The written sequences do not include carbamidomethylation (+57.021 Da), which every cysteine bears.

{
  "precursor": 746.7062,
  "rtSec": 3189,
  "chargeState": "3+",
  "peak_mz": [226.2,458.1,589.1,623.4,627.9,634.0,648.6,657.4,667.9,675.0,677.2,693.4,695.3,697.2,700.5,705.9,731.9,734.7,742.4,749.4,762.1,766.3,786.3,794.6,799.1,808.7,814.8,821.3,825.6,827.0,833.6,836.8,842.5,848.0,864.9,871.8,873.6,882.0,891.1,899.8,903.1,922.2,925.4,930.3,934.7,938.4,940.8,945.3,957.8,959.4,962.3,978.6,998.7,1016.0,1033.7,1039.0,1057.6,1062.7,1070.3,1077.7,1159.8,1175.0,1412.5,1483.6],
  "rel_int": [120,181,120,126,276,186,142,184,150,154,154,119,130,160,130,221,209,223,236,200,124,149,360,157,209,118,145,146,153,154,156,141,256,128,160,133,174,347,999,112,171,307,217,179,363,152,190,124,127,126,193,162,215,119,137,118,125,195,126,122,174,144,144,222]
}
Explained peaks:
y12: 1412.5
y13 +A: 1483.6
y13^2: 742.4
y14^2 +I: 799.1
y15^2 +S: 842.5
y17^2 +SP: 934.7
y17^3: 623.4
y3 or b5: 458.1
b18-H2O^2 or y16-H2O^2: 882.0
y16^2 or b18^2: 891.1
Rank 1: LGAESPSIASTSSTEKSFPWR
Est. probability: 90%
Share of listed intensity explained: 26%
Cleavages seen: 5 of 20
From protein: Plakophilin-4 isoform X1 (PKP4, A0ABM5F0C0)
Location: 69-89
Species: Pogona vitticeps
Observed mass: 2237.097 Da

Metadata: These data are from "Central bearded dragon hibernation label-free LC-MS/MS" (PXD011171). Origin (species): Pogona vitticeps. Protease for the digest: trypsin. These spectra were measured on Orbitrap Fusion Lumos. Expect fragment mass errors of up to 0.5 m/z.